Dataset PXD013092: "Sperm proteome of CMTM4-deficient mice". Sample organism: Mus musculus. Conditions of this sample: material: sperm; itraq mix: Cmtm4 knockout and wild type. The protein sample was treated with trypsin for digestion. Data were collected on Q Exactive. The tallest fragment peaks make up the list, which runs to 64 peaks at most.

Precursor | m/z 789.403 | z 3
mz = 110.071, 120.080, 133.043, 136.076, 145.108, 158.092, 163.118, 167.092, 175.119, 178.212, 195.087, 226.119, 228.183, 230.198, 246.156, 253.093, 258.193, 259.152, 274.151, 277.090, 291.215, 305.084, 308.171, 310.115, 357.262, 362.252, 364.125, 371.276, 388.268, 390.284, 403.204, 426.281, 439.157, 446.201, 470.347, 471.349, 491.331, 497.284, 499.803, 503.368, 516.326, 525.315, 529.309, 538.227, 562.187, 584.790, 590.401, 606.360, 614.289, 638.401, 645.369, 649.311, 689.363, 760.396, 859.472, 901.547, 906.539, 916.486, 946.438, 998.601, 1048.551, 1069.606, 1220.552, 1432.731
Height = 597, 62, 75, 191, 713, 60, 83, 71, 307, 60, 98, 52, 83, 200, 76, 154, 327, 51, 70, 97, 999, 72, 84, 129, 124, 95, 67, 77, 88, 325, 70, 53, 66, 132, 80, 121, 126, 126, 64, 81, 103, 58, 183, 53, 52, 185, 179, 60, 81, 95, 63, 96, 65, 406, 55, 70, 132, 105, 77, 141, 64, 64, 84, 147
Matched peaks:
| m/z | ion |
|---|---|
| 291.215 | y1 |
| 145.108 | cleaved tag |
| 110.071 | immonium H |
| 760.396 | b6 |
| 258.193 | b1 |
| 390.284 | y2 |
| 230.198 | a1 |
| 136.076 | immonium Y |
| 584.790 | b10++ |
| 590.401 | y4 |
| 253.093 | int. HD |
| 1432.731 | y11-H2O |
| 906.539 | y7 |
| 310.115 | int. GHD |
| 357.262 | b2 |
| 916.486 | b8 |
| 195.087 | int. GH |
| 649.311 | b11++ |
| 503.368 | y3 |
| 167.092 | int. GH-CO |
| 439.157 | int. GHDE |
| 1069.606 | y8 |
| 645.369 | b5 |
| 859.472 | b7 |
| 426.281 | b3-H2O |
Peptide: (+144.10)-IVSSNDVGHDEYSTQSLVK(+144.10) (0.99)
Modifications: an iTRAQ 4-plex tag on the N-terminus and an iTRAQ 4-plex tag on K19 | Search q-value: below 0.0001 | Species: Mus musculus | Order not fixed by the main ion series: S3-N5, H9-D10, S13-Q15